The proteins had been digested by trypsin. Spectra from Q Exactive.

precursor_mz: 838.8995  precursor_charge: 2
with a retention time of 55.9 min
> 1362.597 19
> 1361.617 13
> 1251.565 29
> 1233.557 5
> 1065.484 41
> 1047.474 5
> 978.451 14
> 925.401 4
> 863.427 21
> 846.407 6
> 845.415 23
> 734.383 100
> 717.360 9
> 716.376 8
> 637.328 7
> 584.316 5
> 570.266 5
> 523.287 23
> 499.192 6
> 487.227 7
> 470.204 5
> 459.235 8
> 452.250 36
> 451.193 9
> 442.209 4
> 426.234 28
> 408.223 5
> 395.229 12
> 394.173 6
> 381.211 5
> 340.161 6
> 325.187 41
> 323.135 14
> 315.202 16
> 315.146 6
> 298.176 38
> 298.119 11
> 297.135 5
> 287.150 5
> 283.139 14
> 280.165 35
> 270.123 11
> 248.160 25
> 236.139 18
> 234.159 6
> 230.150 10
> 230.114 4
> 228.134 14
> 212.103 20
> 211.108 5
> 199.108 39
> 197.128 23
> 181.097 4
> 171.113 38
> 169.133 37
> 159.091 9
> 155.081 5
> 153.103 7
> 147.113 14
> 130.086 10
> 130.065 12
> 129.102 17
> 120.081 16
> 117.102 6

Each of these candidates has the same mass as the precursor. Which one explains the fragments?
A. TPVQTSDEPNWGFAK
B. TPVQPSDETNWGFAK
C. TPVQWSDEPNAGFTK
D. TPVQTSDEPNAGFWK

Candidate C.

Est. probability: 99%
Peaks accounted for: 147.113: y1, 248.160: y2, 395.229: y3, 452.250: y4, 523.287: y5, 637.328: y6, 734.383: y7, 863.427: y8, 978.451: y9, 1065.484: y10, 1251.565: y11, 199.108: b2, 298.176: b3, 426.234: b4, 129.102: y1-H2O, 130.086: y1-NH3, 230.150: y2-H2O, 716.376: y7-H2O, 717.360: y7-NH3, 845.415: y8-H2O, 1047.474: y10-H2O, 1233.557: y11-H2O, 1361.617: y12-H2O, 1362.597: y12-NH3, 181.097: b2-H2O, 280.165: b3-H2O, 408.223: b4-H2O, 925.401: b8-H2O, 171.113: a2, 169.133: int. PV-CO, 197.128: int. PV, 212.103: int. PN, 228.134: int. VQ, 283.139: int. PNA, 287.150: int. QW-CO, 315.146: int. QW, 325.187: int. PVQ, 340.161: int. PNAG, 487.227: int. PNAGF, 120.081: imm. F, 159.091: imm. W